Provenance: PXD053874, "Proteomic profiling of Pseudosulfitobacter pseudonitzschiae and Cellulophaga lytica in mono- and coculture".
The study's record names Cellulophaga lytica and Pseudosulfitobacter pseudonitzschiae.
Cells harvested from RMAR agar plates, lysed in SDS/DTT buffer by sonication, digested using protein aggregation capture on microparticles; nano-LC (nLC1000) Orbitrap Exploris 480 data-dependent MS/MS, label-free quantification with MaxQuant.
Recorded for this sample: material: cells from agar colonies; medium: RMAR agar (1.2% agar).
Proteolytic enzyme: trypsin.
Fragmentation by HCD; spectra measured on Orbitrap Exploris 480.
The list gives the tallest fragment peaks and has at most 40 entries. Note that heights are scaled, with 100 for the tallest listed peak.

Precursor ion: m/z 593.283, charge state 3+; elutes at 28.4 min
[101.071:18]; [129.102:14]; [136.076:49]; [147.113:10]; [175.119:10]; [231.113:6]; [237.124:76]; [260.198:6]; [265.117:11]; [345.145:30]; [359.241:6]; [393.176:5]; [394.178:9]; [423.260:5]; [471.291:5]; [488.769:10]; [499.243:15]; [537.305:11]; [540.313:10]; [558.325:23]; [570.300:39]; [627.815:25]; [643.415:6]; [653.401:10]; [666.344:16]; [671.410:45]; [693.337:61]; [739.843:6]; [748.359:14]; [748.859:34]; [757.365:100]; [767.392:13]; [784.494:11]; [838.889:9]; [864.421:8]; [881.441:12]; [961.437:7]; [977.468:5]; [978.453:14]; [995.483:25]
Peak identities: 757.365 (y12²⁺) | 237.124 (a2) | 693.337 (y11²⁺) | 136.076 (imm(Y)) | 570.300 (y9²⁺) | 748.859 (y12-NH3²⁺) | 627.815 (y10²⁺) | 101.071 (imm(Q)) | 748.359 (y12-H2O²⁺) | 265.117 (b2) | 488.769 (y8²⁺) | 175.119 (y1) | 838.889 (y13²⁺) | 359.241 (y3) | 393.176 (b3)
Match: TYQMDYANRFEAIR 0.99
Modifications: none
Calculated mass: 1776.8254 Da
Explained intensity: 59%
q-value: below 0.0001
Protein match: Delta-aminolevulinic acid dehydratase (Celly_1559, F0R9Q1)
Organism: Cellulophaga lytica
Order not shown by the fragments: A7-E11, A12-I13
Probably mixed in: KITQSLINNTENYLK, 3+, precursor 593.66. Ions: 147.113 (y1) | 260.198 (y2) | 423.260 (y3) | 471.291 (b4) | 537.305 (y4) | 558.325 (b5) | 666.344 (y5) | 671.410 (b6) | 767.392 (y6) | 784.494 (b7) | 881.441 (y7) | 995.483 (y8)